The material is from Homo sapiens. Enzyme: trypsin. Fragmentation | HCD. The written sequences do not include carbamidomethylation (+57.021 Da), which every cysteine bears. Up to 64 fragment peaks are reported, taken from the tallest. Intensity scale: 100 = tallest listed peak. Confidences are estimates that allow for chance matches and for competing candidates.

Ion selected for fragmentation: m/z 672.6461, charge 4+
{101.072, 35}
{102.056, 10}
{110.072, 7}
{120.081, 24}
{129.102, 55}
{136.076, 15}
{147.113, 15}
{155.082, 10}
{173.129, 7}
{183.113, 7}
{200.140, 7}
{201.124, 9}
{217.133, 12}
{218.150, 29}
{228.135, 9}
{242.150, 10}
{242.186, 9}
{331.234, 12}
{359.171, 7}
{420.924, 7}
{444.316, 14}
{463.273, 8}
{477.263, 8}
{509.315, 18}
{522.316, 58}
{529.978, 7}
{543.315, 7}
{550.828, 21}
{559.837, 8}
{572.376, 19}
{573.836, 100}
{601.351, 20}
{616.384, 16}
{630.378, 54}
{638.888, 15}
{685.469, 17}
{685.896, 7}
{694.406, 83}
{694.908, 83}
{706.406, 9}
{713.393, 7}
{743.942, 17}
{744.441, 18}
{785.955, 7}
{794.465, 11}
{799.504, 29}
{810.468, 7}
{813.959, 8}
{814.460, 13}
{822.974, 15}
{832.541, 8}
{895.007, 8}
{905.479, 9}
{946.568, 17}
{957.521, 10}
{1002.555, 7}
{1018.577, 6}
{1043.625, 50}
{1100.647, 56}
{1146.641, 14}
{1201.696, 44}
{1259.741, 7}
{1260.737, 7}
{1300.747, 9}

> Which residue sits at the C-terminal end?
K (lysine).

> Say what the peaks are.
m/z 101.07: Q immonium
m/z 102.06: E immonium
m/z 110.07: H immonium
m/z 120.08: F immonium
m/z 129.10: y1-H2O
m/z 147.11: y1
m/z 155.08: int(GP)
m/z 200.14: y2-H2O
m/z 201.12: y2-NH3
m/z 218.15: y2
m/z 228.14: int(QV)
m/z 242.15: int(LQ)
m/z 242.19: b2
m/z 331.23: y3
m/z 359.17: int(PFN)
m/z 444.32: y4
m/z 463.27: b13³⁺
m/z 509.32: b10²⁺
m/z 522.32: y9²⁺
m/z 529.98: b15³⁺
m/z 550.83: y10²⁺
m/z 572.38: y5
m/z 573.84: b11²⁺
m/z 601.35: y11²⁺
m/z 630.38: b12²⁺
m/z 685.90: b13-NH3²⁺
m/z 694.41: b13²⁺
m/z 694.91: b13²⁺ M+1
m/z 706.41: y13-NH3²⁺
m/z 743.94: b14²⁺
m/z 744.44: b14²⁺ M+1
m/z 785.96: b15-NH3²⁺
m/z 794.47: b15²⁺
m/z 799.50: y7
m/z 814.46: b16-NH3²⁺
m/z 822.97: b16²⁺
m/z 832.54: b8
m/z 946.57: y8
m/z 1043.63: y9
m/z 1100.65: y10
m/z 1201.70: y11
m/z 1259.74: b12
m/z 1260.74: b12 M+1

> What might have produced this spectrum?
IKAIVHAVGQELQVTGPFNLQLIAK, probability 0.99

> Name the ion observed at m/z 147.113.
The peak at m/z 147.113 comes from y1, that is, the last residue (K), charge 1+.

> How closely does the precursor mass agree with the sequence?
Compared with the calculated m/z (672.6456), the error amounts to +0.7 ppm.